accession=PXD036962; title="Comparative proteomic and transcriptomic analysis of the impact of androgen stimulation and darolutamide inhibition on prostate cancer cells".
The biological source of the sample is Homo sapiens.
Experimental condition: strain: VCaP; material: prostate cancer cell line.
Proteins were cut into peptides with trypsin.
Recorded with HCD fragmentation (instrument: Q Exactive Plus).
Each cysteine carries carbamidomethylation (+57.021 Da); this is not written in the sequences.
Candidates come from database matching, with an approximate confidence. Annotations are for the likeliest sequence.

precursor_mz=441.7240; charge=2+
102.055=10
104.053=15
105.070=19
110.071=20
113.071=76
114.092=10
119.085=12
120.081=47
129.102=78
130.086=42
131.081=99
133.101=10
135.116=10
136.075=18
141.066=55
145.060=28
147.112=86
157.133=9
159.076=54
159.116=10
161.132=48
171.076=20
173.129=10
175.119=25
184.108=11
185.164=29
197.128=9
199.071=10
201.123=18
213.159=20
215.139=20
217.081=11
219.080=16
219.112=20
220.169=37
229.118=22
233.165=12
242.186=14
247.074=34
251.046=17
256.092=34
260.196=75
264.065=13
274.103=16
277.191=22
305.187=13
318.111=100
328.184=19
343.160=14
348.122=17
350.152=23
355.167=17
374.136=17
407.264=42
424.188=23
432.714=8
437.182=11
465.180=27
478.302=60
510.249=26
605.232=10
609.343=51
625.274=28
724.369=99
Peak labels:
y1+ +K 147.112
y2+ +L 260.196
y3+ +F 407.264
y4+ +A 478.302
y5+ +M 609.343
y6+ +D 724.369
b2+ +GT 159.076
b3+ +D 274.103
y1-H2O+ 129.102
y1-NH3+ 130.086
y2-H2O+ 242.186
b2-H2O+ 141.066
b3-H2O+ 256.092
b6-H2O+ 605.232
a2+ 131.081
parent-H2O++ 432.714
TD-H2O internal 199.071
TD internal 217.081
DM-CO internal 219.080
AF internal 219.112
DM internal 247.074
DMA internal 318.111
TDM internal 348.122
MAF internal 350.152
DMAF internal 465.180
Imm-M 104.053
Imm-F 120.081
Proposed peptide: GTDMAFLK (confident)
Mods: none
Chemical formula: C39H63N9O12S
Calculated monoisotopic mass: 881.4317 Da
Mass error: +2.0 ppm
Matched intensity: 61%
Backbone bonds with an ion: 6 of 7
Source protein: rRNA N(6)-adenosine-methyltransferase METTL5 (METTL5, Q9NRN9)
Residues: 136-143